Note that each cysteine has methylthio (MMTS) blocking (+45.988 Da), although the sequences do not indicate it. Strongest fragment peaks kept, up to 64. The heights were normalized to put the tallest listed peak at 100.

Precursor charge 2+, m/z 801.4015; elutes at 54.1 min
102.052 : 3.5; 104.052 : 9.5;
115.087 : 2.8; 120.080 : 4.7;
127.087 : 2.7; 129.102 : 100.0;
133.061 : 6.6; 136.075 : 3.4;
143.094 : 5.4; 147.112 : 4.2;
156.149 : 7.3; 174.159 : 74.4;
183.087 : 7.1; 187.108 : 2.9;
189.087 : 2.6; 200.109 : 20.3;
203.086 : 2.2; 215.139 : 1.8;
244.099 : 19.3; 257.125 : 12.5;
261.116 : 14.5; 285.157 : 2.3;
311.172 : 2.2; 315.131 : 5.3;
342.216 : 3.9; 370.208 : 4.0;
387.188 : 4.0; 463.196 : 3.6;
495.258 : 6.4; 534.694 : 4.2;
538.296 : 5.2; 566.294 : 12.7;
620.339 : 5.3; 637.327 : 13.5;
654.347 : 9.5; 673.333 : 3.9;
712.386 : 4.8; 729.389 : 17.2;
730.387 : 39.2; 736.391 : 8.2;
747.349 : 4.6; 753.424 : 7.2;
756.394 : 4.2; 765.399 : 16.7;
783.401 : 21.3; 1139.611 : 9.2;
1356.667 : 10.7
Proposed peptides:
  AANLGGVAVSGLEMAQN 0.90
Molecular formula: C66H112N20O24S | Theoretical neutral mass: 1600.7879 Da | Mass error: +0.3 ppm | Cleavage: one end was not made by the enzyme | Stretches of unproven order: A1-N3, G5-A8, S10-E13, M14-A15
Interpreted peaks:
102.052 : 3.5 ?; 104.052 : 9.5 imm. M;
115.087 : 2.8 a2; 120.080 : 4.7 ?;
127.087 : 2.7 ?; 129.102 : 100.0 ?;
133.061 : 6.6 y1; 136.075 : 3.4 ?;
143.094 : 5.4 ?; 147.112 : 4.2 ?;
156.149 : 7.3 ?; 174.159 : 74.4 ?;
183.087 : 7.1 ?; 187.108 : 2.9 ?;
189.087 : 2.6 ?; 200.109 : 20.3 ?;
203.086 : 2.2 ?; 215.139 : 1.8 ?;
244.099 : 19.3 ?; 257.125 : 12.5 b3;
261.116 : 14.5 y2; 285.157 : 2.3 NLG internal;
311.172 : 2.2 ?; 315.131 : 5.3 y3-NH3;
342.216 : 3.9 a4; 370.208 : 4.0 b4;
387.188 : 4.0 SGLE internal; 463.196 : 3.6 y4;
495.258 : 6.4 ?; 534.694 : 4.2 ?;
538.296 : 5.2 ?; 566.294 : 12.7 b7-NH3;
620.339 : 5.3 ?; 637.327 : 13.5 b8-NH3;
654.347 : 9.5 b8; 673.333 : 3.9 ?;
712.386 : 4.8 ?; 729.389 : 17.2 ?;
730.387 : 39.2 ?; 736.391 : 8.2 b9-NH3;
747.349 : 4.6 ?; 753.424 : 7.2 b9;
756.394 : 4.2 ?; 765.399 : 16.7 ?;
783.401 : 21.3 ?; 1139.611 : 9.2 b13;
1356.667 : 10.7 ?

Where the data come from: Taxon: Saccharomyces cerevisiae. Cleavage enzyme: trypsin. Instrument: Q Exactive.